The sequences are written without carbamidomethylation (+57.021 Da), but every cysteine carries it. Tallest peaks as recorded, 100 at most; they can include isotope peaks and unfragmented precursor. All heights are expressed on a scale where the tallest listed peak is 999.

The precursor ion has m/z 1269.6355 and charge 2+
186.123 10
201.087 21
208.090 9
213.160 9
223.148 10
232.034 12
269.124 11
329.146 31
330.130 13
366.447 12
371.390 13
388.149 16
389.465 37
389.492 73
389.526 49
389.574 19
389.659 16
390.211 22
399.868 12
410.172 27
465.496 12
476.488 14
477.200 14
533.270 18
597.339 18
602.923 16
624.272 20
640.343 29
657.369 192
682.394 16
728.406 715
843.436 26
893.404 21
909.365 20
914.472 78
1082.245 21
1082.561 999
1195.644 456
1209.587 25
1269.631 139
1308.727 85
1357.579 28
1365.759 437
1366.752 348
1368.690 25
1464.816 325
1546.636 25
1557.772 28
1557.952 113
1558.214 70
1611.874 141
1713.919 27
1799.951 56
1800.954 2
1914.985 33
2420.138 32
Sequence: AEQ(deam)FFDSTFVGILPAADAPGINTR
Est. probability: 0.95
Modifications: deamidation on Q3
Formula: C115H172N28O37
Calculated mass: 2537.2438 Da
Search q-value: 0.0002
Assigned peaks: 201.087 = b2, 329.146 = internal AADA, 330.130 = b3, 390.211 = y3, 410.172 = internal FFD, 477.200 = b4, 624.272 = b5, 640.343 = y6-NH3, 657.369 = y6, 728.406 = y7, 843.436 = y8, 909.365 = b8-H2O, 914.472 = y9, 1082.561 = y11, 1195.644 = y12, 1269.631 = precursor^2, 1308.727 = y13, 1365.759 = y14, 1366.752 = y14+i, 1464.816 = y15, 1611.874 = y16, 1799.951 = y18, 1800.954 = y18+i, 1914.985 = y19

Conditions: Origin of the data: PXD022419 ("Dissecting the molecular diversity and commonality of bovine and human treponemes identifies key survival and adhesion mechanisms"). Conditions of this sample: organism: Treponema phagedenis; material: cell pellet. Enzyme: trypsin. Instrument of acquisition: Q Exactive.